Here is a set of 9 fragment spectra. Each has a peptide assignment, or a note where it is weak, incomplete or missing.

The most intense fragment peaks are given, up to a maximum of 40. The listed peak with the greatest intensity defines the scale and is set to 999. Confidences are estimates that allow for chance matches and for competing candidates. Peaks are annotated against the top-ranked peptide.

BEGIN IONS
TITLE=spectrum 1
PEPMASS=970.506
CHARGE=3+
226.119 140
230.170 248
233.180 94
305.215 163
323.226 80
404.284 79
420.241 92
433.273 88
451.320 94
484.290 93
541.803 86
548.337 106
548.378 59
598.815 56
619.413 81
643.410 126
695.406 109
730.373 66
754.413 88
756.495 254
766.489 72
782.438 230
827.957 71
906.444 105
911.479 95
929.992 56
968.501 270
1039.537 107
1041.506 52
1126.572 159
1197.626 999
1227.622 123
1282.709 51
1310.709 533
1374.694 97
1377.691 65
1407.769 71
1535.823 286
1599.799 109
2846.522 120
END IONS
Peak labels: y1 +K(+304.21) 451.320, y2 +N(-17.03) 548.337, y3 +F 695.406, y4 +S 782.438, y5 +E 911.479, y6 +G 968.501, y7 +A 1039.537, y8 +S 1126.572, y9 +T 1227.622, y10 +F 1374.694, y12 +PQ 1599.799, b1 +(+304.21)-D 420.241, b3++ +K(+304.21)D 484.290, b4++ +D 541.803, b5 +D 1197.626, b6 +L 1310.709, b7 +P 1407.769, b8 +Q 1535.823, a6 1282.709, int PQ 226.119, whole tag 305.215
Peptide matches:
* (+304.21)-DK(+304.21)DDDLPQFTSAGESFN(-17.03)K(+304.21) (more likely than not, 75%)

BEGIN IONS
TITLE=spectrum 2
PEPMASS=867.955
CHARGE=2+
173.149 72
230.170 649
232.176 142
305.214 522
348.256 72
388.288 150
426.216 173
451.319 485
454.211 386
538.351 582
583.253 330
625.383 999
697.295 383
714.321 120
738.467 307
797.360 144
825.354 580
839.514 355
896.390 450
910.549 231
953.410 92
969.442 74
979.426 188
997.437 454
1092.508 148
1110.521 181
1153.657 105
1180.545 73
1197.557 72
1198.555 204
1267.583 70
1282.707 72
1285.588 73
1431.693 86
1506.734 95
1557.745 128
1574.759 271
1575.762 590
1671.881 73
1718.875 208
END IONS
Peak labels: y1 +K[+304.2071] 451.319, y2 +S 538.351, y3 +S 625.383, y4 +I 738.467, y5 +T 839.514, y6 +A 910.549, b1 +[+304.2071]-C[+45.9877] 454.211, b2 +E 583.253, b3 +N 697.295, b4 +Q 825.354, b5 +A 896.390, b6 +T 997.437, b7 +I 1110.521, b8 +S 1197.557, b6-H2O 979.426, b7-H2O 1092.508, a1 426.216, a4 797.360, a6 969.442, whole tag 305.214
Peptide matches:
* [+304.2071]-C[+45.9877]ENQATISSK[+304.2071] (highly likely, 90%)
Source protein: Albumin (Alb, P07724) | Taxon: Mus musculus

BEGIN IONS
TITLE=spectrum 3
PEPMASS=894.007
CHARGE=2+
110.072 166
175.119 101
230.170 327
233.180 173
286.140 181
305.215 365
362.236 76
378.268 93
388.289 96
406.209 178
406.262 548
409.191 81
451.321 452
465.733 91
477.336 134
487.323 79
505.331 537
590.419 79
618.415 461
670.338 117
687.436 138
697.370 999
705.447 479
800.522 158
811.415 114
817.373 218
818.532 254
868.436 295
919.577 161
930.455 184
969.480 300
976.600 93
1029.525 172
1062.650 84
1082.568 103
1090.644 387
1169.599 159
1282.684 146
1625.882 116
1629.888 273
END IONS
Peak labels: y1 +K[+304.2071] 451.321, y3 +PC[+45.9877] 697.370, y4 +N 811.415, y5 +G 868.436, y6 +T 969.480, y7 +L 1082.568, y8 +S 1169.599, y9 +L 1282.684, b1 +[+304.2071]-T 406.262, b2 +V 505.331, b3 +L 618.415, b4 +S 705.447, b5 +L 818.532, b6 +T 919.577, b7 +G 976.600, b8 +N 1090.644, b2-H2O 487.323, b4-H2O 687.436, b5-H2O 800.522, a1 378.268, a2 477.336, a3 590.419, a8 1062.650, whole tag 305.215
Peptide matches:
* [+304.2071]-TVLSLTGNPC[+45.9877]K[+304.2071] (highly likely, 90%)
Source protein: E3 ubiquitin-protein ligase UBR4 (Ubr4, A2AN08) | Taxon: Mus musculus

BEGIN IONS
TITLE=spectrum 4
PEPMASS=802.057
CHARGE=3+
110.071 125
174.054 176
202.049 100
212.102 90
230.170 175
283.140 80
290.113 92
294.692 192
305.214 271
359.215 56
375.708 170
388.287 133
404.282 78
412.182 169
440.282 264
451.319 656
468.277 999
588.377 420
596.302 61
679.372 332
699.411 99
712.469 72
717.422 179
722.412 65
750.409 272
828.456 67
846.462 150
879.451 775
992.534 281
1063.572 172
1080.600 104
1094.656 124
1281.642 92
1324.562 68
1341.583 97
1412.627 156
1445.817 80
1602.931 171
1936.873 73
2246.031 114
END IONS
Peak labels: y1 +K[+304.2071] 451.319, y2 +H 588.377, y2++ 294.692, y3 +E 717.422, y3++ 359.215, y4 +E 846.462, y7 +W[+31.9898]C[+45.9877]Q 1341.583, y8 +A 1412.627, y13 1936.873, b1 +[+304.2071]-Y 468.277, b3 +PN 679.372, b4 +A 750.409, b5 +E 879.451, b6 +L 992.534, b7 +A 1063.572, b8 +W[+31.9898] 1281.642, y3-H2O 699.411, y4-H2O 828.456, y7-NH3 1324.562, a1 440.282, a4 722.412, int PN 212.102, int PNA 283.140, int AW[+31.9898] 290.113, int PNAE 412.182, int PNAELA 596.302, Imm-H 110.071, whole tag 305.214
Peptide matches:
* [+304.2071]-YPNAELAW[+31.9898]C[+45.9877]QEEHK[+304.2071] (about even, 40%)

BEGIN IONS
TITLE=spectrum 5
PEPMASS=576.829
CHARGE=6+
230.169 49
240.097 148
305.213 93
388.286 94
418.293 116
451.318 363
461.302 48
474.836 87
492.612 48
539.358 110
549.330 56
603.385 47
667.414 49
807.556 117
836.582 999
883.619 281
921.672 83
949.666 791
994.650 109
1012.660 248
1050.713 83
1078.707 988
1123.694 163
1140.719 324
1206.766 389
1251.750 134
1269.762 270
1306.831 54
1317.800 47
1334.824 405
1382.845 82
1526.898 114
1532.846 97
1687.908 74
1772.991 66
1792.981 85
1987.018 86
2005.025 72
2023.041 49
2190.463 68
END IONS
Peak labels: y1 +K(+304.21) 451.318, y2 +K(+304.21) 883.619, y3 +E 1012.660, y4 +Q 1140.719, y5 +E 1269.762, y6 +L 1382.845, y8 +GS 1526.898, y12 2023.041, b2 +(+304.21)-VK(+304.21) 836.582, b3 +L 949.666, b4 +E 1078.707, b5 +Q 1206.766, b6 +Q 1334.824, b9 +VD(+23.96)D 1687.908, y3-H2O 994.650, y4-NH3 1123.694, y5-H2O 1251.750, y12-H2O 2005.025, b6-NH3 1317.800, a3 921.672, a4 1050.713, a6 1306.831, whole tag 305.213
Peptide matches:
* (+304.21)-VK(+304.21)LEQQVDDLEGSLEQEK(+304.21)K(+304.21) plus an aluminium ion in place of three protons (+23.958 Da), site not determined (highly likely, 90%)

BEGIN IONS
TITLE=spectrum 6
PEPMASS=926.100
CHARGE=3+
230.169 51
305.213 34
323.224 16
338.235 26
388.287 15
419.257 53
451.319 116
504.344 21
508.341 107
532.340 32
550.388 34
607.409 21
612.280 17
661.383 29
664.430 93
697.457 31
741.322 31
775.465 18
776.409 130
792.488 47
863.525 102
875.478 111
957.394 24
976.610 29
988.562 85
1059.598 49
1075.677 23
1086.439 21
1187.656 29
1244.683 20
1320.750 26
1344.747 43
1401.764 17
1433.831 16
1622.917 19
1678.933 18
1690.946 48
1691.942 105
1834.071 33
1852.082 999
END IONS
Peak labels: y1 +K[+304.2071] 451.319, y2 +V 550.388, y3 +F 697.457, b3 +[+304.2071]-SC[+45.9877]A 612.280, b4 +E 741.322, b6 +TD 957.394, b7 +E 1086.439, whole tag 305.213
Peptide matches:
* [+304.2071]-SC[+45.9877]AETDENETLDYEEFVK[+304.2071] (highly likely, 90%)
Source protein: Ryanodine receptor 2 (Ryr2, E9Q401) | Taxon: Mus musculus

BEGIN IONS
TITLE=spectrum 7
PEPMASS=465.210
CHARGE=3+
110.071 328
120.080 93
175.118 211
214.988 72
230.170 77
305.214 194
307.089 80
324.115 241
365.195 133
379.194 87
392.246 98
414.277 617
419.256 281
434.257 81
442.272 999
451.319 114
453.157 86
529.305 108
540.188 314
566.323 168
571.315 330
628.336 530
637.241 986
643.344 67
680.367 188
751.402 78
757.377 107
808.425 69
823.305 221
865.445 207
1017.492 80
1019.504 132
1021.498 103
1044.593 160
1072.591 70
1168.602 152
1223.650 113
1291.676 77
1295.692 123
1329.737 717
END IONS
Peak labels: y1 +R 175.118, y2 +C[+45.9877] 324.115, y3 +E 453.157, y4 +S 540.188, y5 +P 637.241, y7 +GE 823.305, b1 +[+304.2071]-H 442.272, b2 +E 571.315, b3 +G 628.336, b4 +E 757.377, b4++ 379.194, y2-NH3 307.089, a1 414.277, Imm-H 110.071, whole tag 305.214
Peptide matches:
* [+304.2071]-HEGEPSEC[+45.9877]R (highly likely, 90%)
Source protein: Papilin (Papln, Q9EPX2) | Taxon: Mus musculus

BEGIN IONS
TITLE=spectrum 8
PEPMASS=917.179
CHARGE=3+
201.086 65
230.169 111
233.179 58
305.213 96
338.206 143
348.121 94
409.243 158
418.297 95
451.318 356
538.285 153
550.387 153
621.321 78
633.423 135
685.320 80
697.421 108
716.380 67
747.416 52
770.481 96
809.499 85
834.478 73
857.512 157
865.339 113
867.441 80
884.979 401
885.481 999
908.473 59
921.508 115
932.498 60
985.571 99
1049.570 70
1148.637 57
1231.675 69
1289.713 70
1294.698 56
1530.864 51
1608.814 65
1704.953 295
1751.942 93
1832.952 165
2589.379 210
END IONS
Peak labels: y1 +K(+304.21) 451.318, y7 1530.864, b1 +(+304.21)-L 418.297, b4 +EEA 747.416, b7 +GGA 932.498, whole tag 305.213
Peptide matches:
* (+304.21)-LEEAGGATSVQIEM(+31.99)NK(+304.21)K(+304.21) (about even, 40%)

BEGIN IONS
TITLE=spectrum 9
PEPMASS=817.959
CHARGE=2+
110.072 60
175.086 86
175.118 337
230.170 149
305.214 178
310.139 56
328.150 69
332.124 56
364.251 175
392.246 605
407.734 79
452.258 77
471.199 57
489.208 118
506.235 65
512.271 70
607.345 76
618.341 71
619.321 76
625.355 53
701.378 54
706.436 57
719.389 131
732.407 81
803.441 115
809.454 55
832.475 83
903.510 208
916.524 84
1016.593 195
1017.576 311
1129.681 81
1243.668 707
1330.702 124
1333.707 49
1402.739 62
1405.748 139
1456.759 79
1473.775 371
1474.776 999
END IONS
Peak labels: y1 +R 175.118, y3 +W(+15.99)E 506.235, y4 +I 619.321, y5 +L 732.407, y6 +A 803.441, y7 +I 916.524, y8 +T 1017.576, y10 +PE 1243.668, b1 +(+304.21)-S 392.246, b3 +PE 618.341, b4 +T 719.389, b5 +I 832.475, b6 +A 903.510, b7 +L 1016.593, b8 +I 1129.681, y3-NH3 489.208, b4-H2O 701.378, a1 364.251, int PET-H2O 310.139, int PET 328.150, int W(+15.99)E 332.124, int PETIA 512.271, int PETIAL 625.355, whole tag 305.214
Peptide matches:
* (+304.21)-SPETIALIW(+15.99)ER (more likely than not, 75%)

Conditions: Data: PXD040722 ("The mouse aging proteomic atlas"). Material from Mus musculus was analysed. Proteins were digested with trypsin. Instrument of acquisition: Orbitrap Fusion Lumos.